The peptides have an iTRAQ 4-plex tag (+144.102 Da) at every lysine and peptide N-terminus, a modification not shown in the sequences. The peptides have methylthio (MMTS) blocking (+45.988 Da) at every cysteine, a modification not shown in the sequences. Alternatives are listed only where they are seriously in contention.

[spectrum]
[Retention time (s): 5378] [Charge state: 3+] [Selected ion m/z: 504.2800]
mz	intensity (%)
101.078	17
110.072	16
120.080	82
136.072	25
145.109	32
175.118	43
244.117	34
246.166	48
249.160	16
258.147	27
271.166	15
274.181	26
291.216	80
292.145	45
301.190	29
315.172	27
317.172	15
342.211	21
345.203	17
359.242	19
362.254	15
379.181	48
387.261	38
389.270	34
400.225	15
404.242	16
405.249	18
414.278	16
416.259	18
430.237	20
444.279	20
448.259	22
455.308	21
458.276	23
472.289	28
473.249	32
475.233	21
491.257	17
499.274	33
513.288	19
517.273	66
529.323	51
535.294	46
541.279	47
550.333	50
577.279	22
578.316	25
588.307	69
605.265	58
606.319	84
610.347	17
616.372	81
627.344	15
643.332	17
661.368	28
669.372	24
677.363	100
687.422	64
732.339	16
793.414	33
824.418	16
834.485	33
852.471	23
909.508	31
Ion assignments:
m/z 175.12: y1
m/z 359.24: y3
m/z 616.37: y6
m/z 687.42: y7
m/z 834.49: y8
m/z 448.26: b3
m/z 535.29: b4
m/z 606.32: b5
m/z 677.36: b6
m/z 824.42: b7
m/z 342.21: y3-NH3
m/z 430.24: b3-H2O
m/z 517.27: b4-H2O
m/z 588.31: b5-H2O
m/z 258.15: internal-SGL
m/z 120.08: imm(F)
m/z 145.11: tag ion
Ranking:
#1 TTTSAAFASGLALR: 99%
Chemical formula: C63[13C]3H111N18[15N]O21 | Mass error: -6.0 ppm | Explained intensity: 39% | Cleavages seen: 8 of 13 | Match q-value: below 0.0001 | Measured neutral mass: 1509.818 Da | Residues the ladder does not order: T1-T3, S9-L11, A12-L13

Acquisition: Organism(s): Acidithiobacillus ferrooxidans ATCC 53993. Sample details: strain: ATCC 53993; material: cells; itraq mix: control (114), adapted to 100 mM CdSO4 (115), 60 min shock in 75 mM CdSO4 (116). Proteins were subjected to digestion with trypsin. The instrument was TripleTOF 5600.